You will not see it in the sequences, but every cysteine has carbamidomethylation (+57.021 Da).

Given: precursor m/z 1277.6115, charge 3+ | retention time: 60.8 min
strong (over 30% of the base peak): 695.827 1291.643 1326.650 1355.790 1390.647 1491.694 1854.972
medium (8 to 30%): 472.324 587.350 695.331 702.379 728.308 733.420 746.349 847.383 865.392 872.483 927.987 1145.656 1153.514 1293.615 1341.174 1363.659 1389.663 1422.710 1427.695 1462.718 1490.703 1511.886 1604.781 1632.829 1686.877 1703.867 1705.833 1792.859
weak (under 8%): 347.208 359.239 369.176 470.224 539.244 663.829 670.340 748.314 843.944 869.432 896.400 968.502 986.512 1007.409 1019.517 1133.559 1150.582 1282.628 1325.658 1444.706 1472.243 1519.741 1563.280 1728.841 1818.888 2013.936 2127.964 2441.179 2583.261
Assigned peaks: y3 +ALR = 359.239 | y4 +L = 472.324 | y5 +D = 587.350 | y6 +N[Deamidated] = 702.379 | y8 +GI = 872.483 | y9 +M[Oxidation] = 1019.517 | y10 +N = 1133.559 | y12 +PC = 1390.647 | y12++ = 695.827 | y13 +T = 1491.694 | y13++ = 746.349 | y14 +I = 1604.781 | y15 +T = 1705.833 | y16 +S = 1792.859 | y19 +N[Deamidated]GY = 2127.964 | b11 = 1153.514 | b13 +PI = 1363.659 | b14 +V = 1462.718 | b15 +G = 1519.741 | b16 +I = 1632.829 | b17 +A = 1703.867 | b18 +N[Deamidated] = 1818.888 | b24 = 2441.179 | y12-CH4SO = 1326.650 | y12-CH4SO++ = 663.829 | y13-CH4SO = 1427.695 | y24-NH3++ = 1282.628 | b10-H2O = 1007.409 | b14-H2O = 1444.706
Suggested sequence: AVGFGDDDFTKPIVGIAN[Deamidated]GYSTITPCNM[Oxidation]GIN[Deamidated]DLALR (prob. 95%)
Chemical formula: C167H260N42O57S2; Calculated mass: 3829.8179 Da; Backbone bonds with an ion: 19 of 35; Protein: Dihydroxy-acid dehydratase (ilvD, P74689); Residues: 25-60; Species: Synechocystis sp.

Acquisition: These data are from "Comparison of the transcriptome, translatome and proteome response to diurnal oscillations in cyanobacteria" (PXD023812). Taxon: Synechocystis sp. PCC 6803 substr. GT-I. Recorded for this sample: strain: PCC 6803 substrain GT-I; material: cells; medium: BG-11; setting: turbidostat photobioreactor, artificial day-night light regime, 7% CO2. Proteins were subjected to digestion with trypsin. Fragmentation: HCD; instrument: Q Exactive HF.